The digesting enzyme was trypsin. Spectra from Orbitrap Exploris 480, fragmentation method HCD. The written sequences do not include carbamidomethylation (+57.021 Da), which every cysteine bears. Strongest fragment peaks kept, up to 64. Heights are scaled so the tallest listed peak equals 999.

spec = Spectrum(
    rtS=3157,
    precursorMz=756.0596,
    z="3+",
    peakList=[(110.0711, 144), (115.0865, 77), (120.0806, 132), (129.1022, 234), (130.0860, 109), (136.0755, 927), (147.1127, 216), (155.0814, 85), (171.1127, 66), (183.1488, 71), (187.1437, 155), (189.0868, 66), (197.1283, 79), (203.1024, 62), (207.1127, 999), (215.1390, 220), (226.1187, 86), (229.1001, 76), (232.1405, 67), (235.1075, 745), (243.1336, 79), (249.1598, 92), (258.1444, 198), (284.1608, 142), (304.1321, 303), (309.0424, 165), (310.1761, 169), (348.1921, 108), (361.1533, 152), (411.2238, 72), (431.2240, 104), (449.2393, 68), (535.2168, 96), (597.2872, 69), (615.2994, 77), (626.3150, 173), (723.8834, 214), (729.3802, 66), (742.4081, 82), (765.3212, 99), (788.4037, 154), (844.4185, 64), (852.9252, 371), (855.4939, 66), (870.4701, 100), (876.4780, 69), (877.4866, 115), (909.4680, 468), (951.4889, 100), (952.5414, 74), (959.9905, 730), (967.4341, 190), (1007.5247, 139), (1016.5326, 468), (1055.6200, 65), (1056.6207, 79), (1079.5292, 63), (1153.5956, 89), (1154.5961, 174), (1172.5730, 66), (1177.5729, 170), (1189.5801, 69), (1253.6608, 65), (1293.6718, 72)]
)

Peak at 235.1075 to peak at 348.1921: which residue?
Between the peaks lies a gap of 113.0846, matching leucine or isoleucine (L/I), for which the residue mass is 113.0841.

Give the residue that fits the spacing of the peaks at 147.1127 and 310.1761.
For a gap of 163.0634, the match is tyrosine (Y), with residue mass 163.0633.

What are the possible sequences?
AYLTLEELRPLPEDTNTYK
Match confidence: firm, 99%

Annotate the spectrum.
m/z 129.1022: y1-H2O
m/z 130.0860: y1-NH3
m/z 136.0755: Y immonium
m/z 147.1127: y1
m/z 187.1437: int(LT-CO)
m/z 197.1283: int(LT-H2O)
m/z 207.1127: a2
m/z 215.1390: int(LT)
m/z 235.1075: b2
m/z 243.1336: int(LE)
m/z 310.1761: y2
m/z 348.1921: b3
m/z 411.2238: y3
m/z 431.2240: b4-H2O
m/z 449.2393: b4
m/z 626.3150: y5
m/z 723.8834: y12²⁺
m/z 788.4037: y13²⁺
m/z 844.4185: y14-NH3²⁺
m/z 852.9252: y14²⁺
m/z 909.4680: y15²⁺
m/z 959.9905: y16²⁺
m/z 967.4341: y8
m/z 1007.5247: y17-H2O²⁺
m/z 1016.5326: y17²⁺
m/z 1177.5729: y10